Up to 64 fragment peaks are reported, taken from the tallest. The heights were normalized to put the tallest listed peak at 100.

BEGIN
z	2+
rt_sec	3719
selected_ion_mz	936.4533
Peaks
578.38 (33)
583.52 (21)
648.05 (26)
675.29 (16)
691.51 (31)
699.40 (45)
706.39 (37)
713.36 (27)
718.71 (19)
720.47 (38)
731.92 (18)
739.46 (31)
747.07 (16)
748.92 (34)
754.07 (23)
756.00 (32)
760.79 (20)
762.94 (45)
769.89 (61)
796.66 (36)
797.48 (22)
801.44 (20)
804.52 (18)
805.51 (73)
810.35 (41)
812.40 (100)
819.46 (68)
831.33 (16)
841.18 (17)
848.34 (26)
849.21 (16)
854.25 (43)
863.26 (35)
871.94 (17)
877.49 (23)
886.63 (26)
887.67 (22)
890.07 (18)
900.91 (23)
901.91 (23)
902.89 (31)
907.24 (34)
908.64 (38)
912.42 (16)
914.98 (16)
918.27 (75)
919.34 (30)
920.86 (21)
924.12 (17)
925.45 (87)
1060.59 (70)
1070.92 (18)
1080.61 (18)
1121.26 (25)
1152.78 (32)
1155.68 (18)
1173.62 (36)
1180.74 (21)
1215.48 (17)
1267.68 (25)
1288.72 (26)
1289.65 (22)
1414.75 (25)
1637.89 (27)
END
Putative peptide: LGGDDFDQVIIDHLVSE
Probability correct: 0.99
Alternative assignments: none in contention
PTMs: none
Chemical formula: C82H126N20O30
Theoretical neutral mass: 1870.8949 Da
Precursor error: -1.5 ppm
Share of listed intensity explained: 39%
Cleavages seen: 11 of 16
Neutral mass: 1870.892 Da
Cleavage: one end was not made by the enzyme
Matched peaks: 699.40 [y6], 720.47 [b7], 769.89 [b14^2], 812.40 [y7], 819.46 [b15^2], 831.33 [b8-NH3], 848.34 [b8], 849.21 [b8 13C], 863.26 [b16^2], 925.45 [y8], 1060.59 [b10], 1152.78 [y10], 1155.68 [b11-H2O], 1173.62 [b11], 1267.68 [y11], 1288.72 [b12], 1289.65 [b12 13C], 1414.75 [y12], 1637.89 [b15]

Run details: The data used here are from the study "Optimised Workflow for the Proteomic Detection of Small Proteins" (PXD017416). The biological material was derived from Bacillus subtilis subsp. subtilis str. 168. Protein digestion was performed with trypsin. Ion dissociation was performed by CID. MS2 resolution: low (0.5 m/z tolerance).